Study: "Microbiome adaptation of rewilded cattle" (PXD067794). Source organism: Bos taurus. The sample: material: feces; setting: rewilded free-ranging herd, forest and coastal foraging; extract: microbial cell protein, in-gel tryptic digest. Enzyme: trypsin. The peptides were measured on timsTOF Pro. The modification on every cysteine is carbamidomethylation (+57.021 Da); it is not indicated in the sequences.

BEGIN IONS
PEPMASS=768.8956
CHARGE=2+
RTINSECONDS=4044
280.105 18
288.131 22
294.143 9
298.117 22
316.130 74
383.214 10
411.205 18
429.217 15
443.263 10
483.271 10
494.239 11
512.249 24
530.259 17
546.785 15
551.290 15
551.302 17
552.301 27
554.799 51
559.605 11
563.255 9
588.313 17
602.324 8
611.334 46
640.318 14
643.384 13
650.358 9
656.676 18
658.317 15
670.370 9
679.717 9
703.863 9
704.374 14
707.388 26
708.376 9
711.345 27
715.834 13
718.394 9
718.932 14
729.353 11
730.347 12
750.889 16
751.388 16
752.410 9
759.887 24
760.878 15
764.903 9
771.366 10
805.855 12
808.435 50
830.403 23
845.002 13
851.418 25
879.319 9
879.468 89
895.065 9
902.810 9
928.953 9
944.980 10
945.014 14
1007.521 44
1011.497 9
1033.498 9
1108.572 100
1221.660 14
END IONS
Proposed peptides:
  EWITQATGVWFAK [99%]
Modified residues: none | Mass error: -0.4 ppm | Matched intensity: 62% | Backbone bonds with an ion: 9 of 12 | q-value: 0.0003 | Protein: Carboxypeptidase A1 (CPA1, P00730) | Position in protein: 182-194 | Protein's organism: Bos taurus
Labelled peaks:
| m/z | ion |
|---|---|
| 288.13 | a2 |
| 298.12 | b2-H2O |
| 316.13 | b2 |
| 411.21 | b3-H2O |
| 429.22 | b3 |
| 512.25 | b4-H2O |
| 530.26 | b4 |
| 551.30 | y4 |
| 554.80 | y10(2+) |
| 602.32 | y11-H2O(2+) |
| 611.33 | y11(2+) |
| 640.32 | b5-H2O |
| 650.36 | y5 |
| 658.32 | b5 |
| 704.37 | y12(2+) |
| 707.39 | y6 |
| 711.35 | b6-H2O |
| 729.35 | b6 |
| 759.89 | parent-H2O(2+) |
| 808.44 | y7 |
| 830.40 | b7 |
| 879.47 | y8 |
| 1007.52 | y9 |
| 1108.57 | y10 |
| 1221.66 | y11 |